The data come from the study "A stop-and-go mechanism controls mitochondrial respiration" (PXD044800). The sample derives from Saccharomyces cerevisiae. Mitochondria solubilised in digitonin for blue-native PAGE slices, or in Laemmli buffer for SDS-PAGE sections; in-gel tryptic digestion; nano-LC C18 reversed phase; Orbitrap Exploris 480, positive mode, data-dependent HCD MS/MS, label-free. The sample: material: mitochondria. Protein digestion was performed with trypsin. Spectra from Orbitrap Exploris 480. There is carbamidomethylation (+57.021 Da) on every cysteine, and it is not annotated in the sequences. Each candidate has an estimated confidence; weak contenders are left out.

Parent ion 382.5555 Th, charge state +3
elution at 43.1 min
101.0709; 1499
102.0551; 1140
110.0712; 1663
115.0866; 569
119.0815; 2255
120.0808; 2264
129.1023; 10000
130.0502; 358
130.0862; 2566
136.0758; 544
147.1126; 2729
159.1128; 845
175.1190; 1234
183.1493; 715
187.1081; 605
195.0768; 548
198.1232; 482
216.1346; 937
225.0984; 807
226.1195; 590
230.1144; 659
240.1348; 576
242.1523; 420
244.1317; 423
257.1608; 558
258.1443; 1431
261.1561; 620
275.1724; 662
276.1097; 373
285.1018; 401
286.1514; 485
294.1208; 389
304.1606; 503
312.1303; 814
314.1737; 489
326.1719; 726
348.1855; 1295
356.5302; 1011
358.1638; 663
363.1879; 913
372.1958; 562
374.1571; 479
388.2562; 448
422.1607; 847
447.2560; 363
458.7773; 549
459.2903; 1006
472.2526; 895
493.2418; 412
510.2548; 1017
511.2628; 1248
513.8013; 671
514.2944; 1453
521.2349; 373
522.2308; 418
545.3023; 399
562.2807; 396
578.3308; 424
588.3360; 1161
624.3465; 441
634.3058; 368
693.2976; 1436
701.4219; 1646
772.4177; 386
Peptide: TQSKLEALQK
Estimated probability: 99%
Chemical formula: C49H88N14O17; Calculated mass: 1144.6452 Da; Explained intensity: 45%; Source protein: Very-long-chain 3-oxoacyl-CoA reductase (IFA38, P38286); Protein positions: 95-104; Neutral mass: 1144.645 Da; Residues whose order the peaks leave open: T1-Q2, S3-K4
Peak assignments: [(147.1126, "y1"), (275.1724, "y2"), (388.2562, "y3"), (459.2903, "y4"), (588.3360, "y5"), (701.4219, "y6"), (458.7773, "y8²⁺"), (230.1144, "b2"), (129.1023, "y1-H2O"), (130.0862, "y1-NH3"), (257.1608, "y2-H2O"), (258.1443, "y2-NH3"), (513.8013, "y9-H2O²⁺"), (514.2944, "y9-NH3²⁺"), (314.1737, "int. LEA"), (101.0709, "immonium Q"), (102.0551, "immonium E")]
Apparently also in the isolation window: SSHLNSKPLDVSNK, charge 4, m/z 382.20; its peaks: y2 261.1561, b3 312.1303, y3 348.1855, y4 447.2560, y5 562.2807, y7 772.4177